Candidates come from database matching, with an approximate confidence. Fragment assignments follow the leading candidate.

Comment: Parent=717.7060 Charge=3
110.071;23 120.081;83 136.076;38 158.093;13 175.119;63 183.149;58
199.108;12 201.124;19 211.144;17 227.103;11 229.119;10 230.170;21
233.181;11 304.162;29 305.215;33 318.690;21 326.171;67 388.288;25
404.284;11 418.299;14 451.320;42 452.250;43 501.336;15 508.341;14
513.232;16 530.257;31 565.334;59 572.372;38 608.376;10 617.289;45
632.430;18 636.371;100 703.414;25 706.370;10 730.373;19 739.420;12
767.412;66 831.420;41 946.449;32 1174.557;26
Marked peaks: b(3)+ at 636.371 | int(PID) at 326.171 | b(4)+ at 767.412 | y(1)+ at 175.119 | b(2)+ at 565.334 | int(PI-CO) at 183.149 | y(5)+ at 617.289 | b(1)+ at 452.250 | y(7)+ at 831.420 | b(3)-CH4SO+ at 572.372 | whole tag at 305.215 | y(8)+ at 946.449 | y(4)+ at 530.257 | y(2)+ at 304.162 | y(10)+ at 1174.557 | b(4)-CH4SO+ at 703.414 | int(LS) at 201.124 | y(6)+ at 730.373 | int(PI) at 211.144 | y(4)-NH3+ at 513.232 | b(2)-CH4SO+ at 501.336 | y(1)-NH3+ at 158.093 | a(4)+ at 739.420 | int(PE-CO) at 199.108 | int(PE) at 227.103 | int(ID) at 229.119 | a(3)+ at 608.376
Call: [+304.2071]-M[+15.9949]LAMPIDLDTLSPEER (confidence 99%)
Elemental formula: C86[13C]7H156N20[15N]2O31S2 | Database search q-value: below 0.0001 | From protein: Large ribosomal subunit protein mL55 (MRPL55, Q7Z7F7) | Location: 74-89 | Organism: Homo sapiens | Residues whose order the peaks leave open: P5-I6, D7-L8, P13-E14

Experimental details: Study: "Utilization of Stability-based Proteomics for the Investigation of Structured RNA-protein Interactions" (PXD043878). The sample was obtained from Homo sapiens. Conditions of this sample: strain: LNCaP; material: nuclear lysate. Digestion enzyme: trypsin. The peptide ions were fragmented by HCD; the mass spectrometer was Orbitrap Exploris 480.